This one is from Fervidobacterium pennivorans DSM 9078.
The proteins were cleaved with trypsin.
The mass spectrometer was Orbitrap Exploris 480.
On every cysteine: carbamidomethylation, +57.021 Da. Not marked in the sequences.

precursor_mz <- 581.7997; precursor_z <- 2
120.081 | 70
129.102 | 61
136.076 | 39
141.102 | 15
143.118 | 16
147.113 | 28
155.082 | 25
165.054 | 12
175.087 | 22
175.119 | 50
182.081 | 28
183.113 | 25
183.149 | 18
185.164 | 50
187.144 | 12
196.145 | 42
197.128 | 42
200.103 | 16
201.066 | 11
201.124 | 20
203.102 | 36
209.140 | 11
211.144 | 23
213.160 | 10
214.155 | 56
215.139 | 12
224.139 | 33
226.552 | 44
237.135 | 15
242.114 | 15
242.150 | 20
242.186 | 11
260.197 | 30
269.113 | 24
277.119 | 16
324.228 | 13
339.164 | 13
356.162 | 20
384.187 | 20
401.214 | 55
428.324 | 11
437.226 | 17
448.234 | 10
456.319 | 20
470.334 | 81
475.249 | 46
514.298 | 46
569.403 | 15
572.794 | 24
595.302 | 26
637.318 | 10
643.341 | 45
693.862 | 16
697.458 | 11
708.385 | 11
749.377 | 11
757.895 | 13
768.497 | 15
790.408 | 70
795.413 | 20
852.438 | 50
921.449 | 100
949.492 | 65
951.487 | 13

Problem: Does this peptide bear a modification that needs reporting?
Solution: None to report.

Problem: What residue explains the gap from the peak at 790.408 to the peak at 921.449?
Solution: The peaks are 131.041 apart, matching methionine (M) with residue mass 131.040.

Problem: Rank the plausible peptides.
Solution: QLMFEIPER [0.99]

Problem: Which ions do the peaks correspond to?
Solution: y1 (175.119), y3 (401.214), y4 (514.298), y5 (643.341), y6 (790.408), y7 (921.449), b2 (242.150), y3-NH3 (384.187), b2-H2O (224.139), b3-NH3 (356.162), a2 (214.155), precursor-H2O^2+ (572.794), imm. F (120.081)
Likely also present: VIPGSLFICR, 2+, precursor 581.33. Ions: b2 (213.160), y3 (448.234), y4 (595.302), y5 (708.385), y6 (795.413), y7 (852.438), y8 (949.492)